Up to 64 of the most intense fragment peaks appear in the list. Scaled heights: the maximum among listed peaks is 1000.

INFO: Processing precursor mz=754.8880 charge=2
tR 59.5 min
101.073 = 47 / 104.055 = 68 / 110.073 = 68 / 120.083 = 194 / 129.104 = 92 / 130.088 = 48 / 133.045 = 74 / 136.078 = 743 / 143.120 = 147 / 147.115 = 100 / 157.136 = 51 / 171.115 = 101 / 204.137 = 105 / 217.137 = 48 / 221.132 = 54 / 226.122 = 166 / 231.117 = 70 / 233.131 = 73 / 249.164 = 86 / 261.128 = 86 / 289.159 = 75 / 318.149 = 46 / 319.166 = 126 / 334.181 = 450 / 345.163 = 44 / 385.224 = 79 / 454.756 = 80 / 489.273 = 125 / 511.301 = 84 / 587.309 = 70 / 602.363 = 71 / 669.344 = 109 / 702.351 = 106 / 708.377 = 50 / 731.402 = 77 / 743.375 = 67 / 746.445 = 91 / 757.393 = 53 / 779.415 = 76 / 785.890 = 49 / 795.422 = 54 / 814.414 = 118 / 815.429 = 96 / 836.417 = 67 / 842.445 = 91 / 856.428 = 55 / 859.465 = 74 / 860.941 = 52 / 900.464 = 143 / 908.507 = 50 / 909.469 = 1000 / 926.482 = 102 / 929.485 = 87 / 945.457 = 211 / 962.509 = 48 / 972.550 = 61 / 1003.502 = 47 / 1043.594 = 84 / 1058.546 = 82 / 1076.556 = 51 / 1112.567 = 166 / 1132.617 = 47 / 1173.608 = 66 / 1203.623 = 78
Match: FTSPFSVSNTFFK
Confidence: 0.90
Could also be: none in contention
Mods: none
Formula: C73H101N15O20
Calculated monoisotopic mass: 1507.7347 Da
Intensity explained: 15%
Bonds covered: 6 of 12
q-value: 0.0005
Measured neutral mass: 1507.761 Da
Peak labels: 120.083 [imm. F]; 129.104 [y1-H2O]; 130.088 [y1-NH3]; 147.115 [y1]; 221.132 [a2]; 231.117 [b2-H2O]; 318.149 [b3-H2O]; 587.309 [y10(2+)]; 743.375 [y6]; 842.445 [y7]; 929.485 [y8]; 1058.546 [y9-H2O]; 1076.556 [y9]; 1173.608 [y10]

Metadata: Experimental condition: material: bacterial cells; medium: meat simulation medium; time: exponential growth phase. The protease here was trypsin. For these measurements the instrument was Q Exactive HF-X and fragmentation was done by HCD.